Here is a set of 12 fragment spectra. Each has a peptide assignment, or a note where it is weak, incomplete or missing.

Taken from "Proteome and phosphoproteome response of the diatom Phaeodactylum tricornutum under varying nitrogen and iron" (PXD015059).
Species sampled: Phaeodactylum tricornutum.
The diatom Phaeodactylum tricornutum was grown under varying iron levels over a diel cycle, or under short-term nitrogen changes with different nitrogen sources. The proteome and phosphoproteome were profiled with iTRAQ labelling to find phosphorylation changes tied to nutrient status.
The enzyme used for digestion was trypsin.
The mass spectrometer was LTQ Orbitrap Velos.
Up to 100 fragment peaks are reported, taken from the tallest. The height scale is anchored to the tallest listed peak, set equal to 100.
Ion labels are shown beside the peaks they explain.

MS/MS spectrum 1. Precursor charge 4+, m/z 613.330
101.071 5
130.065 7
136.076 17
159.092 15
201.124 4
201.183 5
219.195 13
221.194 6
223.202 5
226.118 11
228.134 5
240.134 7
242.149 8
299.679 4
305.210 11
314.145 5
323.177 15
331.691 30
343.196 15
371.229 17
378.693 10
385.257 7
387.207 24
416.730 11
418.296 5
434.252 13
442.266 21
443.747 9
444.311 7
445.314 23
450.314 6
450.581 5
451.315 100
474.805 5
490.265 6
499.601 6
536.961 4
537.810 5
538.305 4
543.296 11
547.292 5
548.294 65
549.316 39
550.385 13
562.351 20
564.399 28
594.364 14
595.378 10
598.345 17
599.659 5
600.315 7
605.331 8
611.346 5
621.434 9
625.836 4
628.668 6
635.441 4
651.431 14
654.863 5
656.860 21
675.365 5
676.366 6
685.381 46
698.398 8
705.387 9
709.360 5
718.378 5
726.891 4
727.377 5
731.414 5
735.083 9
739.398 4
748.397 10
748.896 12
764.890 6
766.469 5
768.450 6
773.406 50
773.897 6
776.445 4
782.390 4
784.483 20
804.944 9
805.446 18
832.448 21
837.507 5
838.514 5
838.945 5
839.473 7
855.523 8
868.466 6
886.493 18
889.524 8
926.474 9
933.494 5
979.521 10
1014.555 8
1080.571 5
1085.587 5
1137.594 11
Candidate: unassigned

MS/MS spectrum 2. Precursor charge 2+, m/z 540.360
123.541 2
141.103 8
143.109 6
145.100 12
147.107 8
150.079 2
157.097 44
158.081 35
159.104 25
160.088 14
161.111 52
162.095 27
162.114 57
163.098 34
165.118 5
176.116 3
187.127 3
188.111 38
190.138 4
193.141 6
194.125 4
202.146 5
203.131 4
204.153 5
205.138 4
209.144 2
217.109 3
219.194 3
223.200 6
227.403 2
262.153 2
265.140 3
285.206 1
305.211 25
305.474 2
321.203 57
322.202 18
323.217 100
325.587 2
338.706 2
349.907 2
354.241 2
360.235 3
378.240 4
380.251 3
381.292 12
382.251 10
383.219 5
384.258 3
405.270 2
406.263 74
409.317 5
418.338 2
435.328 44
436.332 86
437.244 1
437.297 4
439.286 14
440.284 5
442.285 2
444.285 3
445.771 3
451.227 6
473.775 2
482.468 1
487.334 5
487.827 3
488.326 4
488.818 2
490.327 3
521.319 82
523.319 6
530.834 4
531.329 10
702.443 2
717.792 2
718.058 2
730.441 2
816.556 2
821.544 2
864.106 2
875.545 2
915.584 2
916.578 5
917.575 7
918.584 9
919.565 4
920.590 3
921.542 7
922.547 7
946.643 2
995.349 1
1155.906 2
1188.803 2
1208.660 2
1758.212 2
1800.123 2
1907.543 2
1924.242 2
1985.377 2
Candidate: no reliable match

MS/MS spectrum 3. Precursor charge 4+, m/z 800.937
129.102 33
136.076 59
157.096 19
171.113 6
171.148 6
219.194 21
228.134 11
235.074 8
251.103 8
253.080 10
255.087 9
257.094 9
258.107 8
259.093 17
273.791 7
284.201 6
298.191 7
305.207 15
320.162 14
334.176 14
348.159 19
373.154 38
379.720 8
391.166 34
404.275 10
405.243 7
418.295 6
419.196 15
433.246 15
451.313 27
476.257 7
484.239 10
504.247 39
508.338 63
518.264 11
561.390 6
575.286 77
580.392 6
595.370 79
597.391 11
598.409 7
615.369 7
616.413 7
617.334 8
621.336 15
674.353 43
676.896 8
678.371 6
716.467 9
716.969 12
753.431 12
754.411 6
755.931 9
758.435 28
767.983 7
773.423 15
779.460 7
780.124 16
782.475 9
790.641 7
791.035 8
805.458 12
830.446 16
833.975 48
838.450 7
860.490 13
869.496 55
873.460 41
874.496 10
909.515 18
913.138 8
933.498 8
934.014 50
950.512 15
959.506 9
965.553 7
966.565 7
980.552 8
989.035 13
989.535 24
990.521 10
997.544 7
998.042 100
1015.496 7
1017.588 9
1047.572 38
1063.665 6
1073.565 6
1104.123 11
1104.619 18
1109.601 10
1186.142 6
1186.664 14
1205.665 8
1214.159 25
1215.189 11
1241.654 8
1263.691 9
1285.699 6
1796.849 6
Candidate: unidentified

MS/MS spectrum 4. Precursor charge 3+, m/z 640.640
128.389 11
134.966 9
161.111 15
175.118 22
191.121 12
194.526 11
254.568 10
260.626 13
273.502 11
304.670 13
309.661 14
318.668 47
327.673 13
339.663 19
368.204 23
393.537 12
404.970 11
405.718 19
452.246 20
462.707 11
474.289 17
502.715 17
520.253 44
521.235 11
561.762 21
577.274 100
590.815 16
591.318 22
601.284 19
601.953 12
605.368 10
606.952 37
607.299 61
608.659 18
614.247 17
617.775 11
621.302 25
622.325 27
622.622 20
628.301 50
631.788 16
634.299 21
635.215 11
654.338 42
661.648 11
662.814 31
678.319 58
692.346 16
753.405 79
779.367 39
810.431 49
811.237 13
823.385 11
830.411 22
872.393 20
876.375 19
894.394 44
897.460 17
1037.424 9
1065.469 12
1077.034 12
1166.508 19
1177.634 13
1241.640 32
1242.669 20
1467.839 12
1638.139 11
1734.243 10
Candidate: unknown

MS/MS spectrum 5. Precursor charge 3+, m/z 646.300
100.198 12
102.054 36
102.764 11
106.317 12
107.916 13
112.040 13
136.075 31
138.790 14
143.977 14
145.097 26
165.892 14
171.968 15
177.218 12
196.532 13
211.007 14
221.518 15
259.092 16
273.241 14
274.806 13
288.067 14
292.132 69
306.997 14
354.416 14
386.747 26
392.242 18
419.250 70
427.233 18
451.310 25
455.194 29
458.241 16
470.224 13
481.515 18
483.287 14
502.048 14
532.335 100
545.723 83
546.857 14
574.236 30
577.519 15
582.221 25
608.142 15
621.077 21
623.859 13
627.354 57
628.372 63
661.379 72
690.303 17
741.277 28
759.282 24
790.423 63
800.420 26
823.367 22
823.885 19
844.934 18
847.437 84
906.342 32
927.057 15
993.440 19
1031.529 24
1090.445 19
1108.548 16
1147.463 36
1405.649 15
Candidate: no confident match

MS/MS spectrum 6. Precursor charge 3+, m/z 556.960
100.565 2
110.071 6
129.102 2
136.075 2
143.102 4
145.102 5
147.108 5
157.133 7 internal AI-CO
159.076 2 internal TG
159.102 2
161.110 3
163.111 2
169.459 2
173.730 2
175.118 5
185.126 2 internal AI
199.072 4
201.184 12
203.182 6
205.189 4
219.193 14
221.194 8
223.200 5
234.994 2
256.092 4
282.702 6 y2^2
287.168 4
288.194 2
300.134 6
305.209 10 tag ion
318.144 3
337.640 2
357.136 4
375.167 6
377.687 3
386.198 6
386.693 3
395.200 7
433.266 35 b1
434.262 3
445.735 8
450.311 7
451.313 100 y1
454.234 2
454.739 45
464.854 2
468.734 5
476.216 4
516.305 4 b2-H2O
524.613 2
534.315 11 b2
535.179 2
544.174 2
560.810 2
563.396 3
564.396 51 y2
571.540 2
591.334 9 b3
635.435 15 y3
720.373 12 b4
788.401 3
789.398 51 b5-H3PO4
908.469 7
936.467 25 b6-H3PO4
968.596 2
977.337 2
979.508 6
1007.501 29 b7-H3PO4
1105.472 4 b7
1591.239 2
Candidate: [iTRAQ8plex]-QTGES[Phospho]FAIK[iTRAQ8plex], high, 98%

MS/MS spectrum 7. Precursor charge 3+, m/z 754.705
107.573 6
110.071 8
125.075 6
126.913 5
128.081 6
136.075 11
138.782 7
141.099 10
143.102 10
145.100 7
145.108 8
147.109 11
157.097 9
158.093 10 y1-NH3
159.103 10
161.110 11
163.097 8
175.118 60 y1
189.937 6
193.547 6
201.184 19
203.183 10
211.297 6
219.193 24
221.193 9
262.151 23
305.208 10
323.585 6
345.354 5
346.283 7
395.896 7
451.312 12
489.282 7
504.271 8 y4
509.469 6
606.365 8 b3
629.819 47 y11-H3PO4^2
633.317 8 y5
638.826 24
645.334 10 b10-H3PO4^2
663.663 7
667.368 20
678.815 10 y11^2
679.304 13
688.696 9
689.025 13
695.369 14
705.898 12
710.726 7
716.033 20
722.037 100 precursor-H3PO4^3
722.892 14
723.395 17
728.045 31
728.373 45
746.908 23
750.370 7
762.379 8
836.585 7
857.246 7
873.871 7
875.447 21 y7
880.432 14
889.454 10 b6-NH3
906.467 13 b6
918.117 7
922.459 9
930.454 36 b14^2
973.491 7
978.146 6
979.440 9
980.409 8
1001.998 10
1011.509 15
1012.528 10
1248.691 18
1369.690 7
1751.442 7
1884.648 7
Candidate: [iTRAQ8plex]-TTVNADGS[Phospho]RTIEETVER, low, 40%; alternatively [iTRAQ8plex]-TTVNADGSRT[Phospho]IEETVER, very low, 25%; alternatively something unlisted, very low, 35%
Localization is not certain.

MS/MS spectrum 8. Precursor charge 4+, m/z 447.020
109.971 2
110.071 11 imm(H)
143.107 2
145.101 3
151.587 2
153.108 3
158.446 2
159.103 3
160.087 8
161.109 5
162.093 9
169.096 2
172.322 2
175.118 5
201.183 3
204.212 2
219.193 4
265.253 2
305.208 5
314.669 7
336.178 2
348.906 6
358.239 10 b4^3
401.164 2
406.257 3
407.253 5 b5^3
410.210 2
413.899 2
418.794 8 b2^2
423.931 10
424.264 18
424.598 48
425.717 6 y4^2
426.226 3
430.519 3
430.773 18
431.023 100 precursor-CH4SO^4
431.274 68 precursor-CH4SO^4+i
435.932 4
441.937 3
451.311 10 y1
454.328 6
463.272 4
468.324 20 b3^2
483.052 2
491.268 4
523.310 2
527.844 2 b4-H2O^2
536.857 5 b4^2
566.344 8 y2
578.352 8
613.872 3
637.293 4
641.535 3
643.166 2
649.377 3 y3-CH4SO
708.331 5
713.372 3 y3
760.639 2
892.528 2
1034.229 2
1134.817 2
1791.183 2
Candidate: [iTRAQ8plex]-VK[iTRAQ8plex]VHM[Oxidation]DK[iTRAQ8plex], very low, 35%; alternatively something unlisted, medium, 65%

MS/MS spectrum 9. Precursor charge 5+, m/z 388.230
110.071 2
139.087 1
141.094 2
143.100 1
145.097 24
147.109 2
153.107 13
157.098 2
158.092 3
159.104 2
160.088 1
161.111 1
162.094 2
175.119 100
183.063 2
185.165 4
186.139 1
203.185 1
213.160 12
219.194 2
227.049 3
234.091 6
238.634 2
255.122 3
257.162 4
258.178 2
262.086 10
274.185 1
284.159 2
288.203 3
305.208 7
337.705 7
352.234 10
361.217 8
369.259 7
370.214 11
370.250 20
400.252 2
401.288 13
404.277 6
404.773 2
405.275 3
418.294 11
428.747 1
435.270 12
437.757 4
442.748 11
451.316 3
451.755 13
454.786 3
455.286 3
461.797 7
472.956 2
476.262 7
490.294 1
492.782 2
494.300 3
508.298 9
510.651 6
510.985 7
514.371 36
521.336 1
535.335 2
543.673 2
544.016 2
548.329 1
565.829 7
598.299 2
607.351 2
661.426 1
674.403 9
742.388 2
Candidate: unknown

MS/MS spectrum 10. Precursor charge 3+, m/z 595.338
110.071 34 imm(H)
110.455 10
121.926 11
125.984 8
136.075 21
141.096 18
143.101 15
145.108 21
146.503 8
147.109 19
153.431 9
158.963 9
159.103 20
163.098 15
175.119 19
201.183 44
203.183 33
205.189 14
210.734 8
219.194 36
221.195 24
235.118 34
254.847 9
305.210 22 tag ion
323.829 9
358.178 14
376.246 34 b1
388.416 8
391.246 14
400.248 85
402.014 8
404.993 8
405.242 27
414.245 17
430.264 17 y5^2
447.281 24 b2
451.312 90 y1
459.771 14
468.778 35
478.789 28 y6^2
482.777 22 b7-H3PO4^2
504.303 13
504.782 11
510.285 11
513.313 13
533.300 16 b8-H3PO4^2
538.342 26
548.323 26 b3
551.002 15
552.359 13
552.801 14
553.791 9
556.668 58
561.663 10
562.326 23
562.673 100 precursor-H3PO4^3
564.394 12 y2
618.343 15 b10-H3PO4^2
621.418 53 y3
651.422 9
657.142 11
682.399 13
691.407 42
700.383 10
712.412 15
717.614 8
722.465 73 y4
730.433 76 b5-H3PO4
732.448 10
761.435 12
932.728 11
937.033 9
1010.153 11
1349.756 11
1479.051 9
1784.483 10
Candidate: [iTRAQ8plex]-AATLS[Phospho]PHTGLK[iTRAQ8plex], fairly high, 90%

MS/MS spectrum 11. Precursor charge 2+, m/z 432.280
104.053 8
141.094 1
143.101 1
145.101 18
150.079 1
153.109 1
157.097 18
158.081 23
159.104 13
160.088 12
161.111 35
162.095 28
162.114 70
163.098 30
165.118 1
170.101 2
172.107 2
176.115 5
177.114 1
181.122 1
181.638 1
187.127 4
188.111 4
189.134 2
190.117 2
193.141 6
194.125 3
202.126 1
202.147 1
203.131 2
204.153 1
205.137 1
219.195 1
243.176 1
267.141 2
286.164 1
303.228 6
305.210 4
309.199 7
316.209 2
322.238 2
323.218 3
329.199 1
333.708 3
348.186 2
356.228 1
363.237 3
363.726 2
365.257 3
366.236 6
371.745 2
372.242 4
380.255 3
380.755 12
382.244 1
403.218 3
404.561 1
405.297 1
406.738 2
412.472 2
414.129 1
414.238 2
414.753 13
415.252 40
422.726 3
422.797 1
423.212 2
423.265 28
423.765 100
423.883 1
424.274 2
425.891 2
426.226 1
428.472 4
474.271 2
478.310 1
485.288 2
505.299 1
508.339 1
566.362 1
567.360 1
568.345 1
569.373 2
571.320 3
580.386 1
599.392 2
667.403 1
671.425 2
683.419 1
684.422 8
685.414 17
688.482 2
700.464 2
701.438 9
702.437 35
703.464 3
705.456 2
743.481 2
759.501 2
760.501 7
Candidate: no peptide assigned

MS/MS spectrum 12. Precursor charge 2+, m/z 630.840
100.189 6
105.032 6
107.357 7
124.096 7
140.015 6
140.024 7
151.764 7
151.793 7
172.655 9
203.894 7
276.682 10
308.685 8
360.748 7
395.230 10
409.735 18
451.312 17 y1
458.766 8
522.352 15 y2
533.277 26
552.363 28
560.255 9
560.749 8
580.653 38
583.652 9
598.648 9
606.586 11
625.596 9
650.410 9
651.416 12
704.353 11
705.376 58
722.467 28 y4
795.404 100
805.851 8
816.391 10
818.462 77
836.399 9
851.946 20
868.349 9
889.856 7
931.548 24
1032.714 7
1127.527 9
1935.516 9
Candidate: [Acetyl]-SFFDLSAK[iTRAQ8plex], low, 60%; alternatively something unlisted, low, 40%